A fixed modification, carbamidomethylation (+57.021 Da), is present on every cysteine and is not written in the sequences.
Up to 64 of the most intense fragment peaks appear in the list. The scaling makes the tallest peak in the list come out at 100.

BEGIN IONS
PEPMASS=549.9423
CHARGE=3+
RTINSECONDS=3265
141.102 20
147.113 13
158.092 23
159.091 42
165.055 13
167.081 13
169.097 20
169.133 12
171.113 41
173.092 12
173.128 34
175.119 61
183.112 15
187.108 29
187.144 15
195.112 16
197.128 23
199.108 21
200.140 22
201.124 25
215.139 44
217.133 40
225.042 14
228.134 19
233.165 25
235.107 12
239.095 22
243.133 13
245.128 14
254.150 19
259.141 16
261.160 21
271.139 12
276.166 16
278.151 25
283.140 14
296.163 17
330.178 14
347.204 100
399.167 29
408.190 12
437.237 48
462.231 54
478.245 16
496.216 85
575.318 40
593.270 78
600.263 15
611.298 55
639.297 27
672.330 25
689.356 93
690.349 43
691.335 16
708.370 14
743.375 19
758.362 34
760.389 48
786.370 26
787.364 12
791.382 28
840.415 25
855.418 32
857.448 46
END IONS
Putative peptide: TPPPPWDPANLDATR
Assignment confidence: 0.99
Alternatives: none found
Elemental formula: C74H110N20O23
Calculated mass: 1646.8053 Da
Backbone bonds with an ion: 10 of 14
From protein: Omega-hydroxypalmitate O-feruloyl transferase (MMYC01_204046, A0A175VTY6)
Species: Madurella mycetomatis
Order not fixed by the main ion series: T1-P2, P4-D7
Labelled peaks:
175.119,y1
276.166,y2
347.204,y3
462.231,y4
575.318,y5
689.356,y6
760.389,y7
857.448,y8
199.108,b2
296.163,b3
791.382,b7
158.092,y1-NH3
259.141,y2-NH3
330.178,y3-NH3
672.330,y6-NH3
743.375,y7-NH3
840.415,y8-NH3
278.151,b3-H2O
171.113,a2
141.102,internal-PA-CO
169.097,internal-PA
173.092,internal-AT
195.112,internal-PP
200.140,internal-NL-CO
228.134,internal-NL
283.140,internal-PAN
399.167,internal-PWD
478.245,internal-PPPW
496.216,internal-PPWD
593.270,internal-PPPWD
159.091,imm. W

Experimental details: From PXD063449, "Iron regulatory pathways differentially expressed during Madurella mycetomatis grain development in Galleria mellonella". Derived from Madurella mycetomatis. Conditions of this sample: strain: MM55; material: mycelia; treatment: iron limitation; time: 7 days; medium: iron-deplete yeast nitrogen base with glucose and glutamine, pH 6.5; extract: SDS lysate, FASP tryptic digest. Protein cleavage by trypsin. Instrument: Q Exactive (fragmentation by HCD).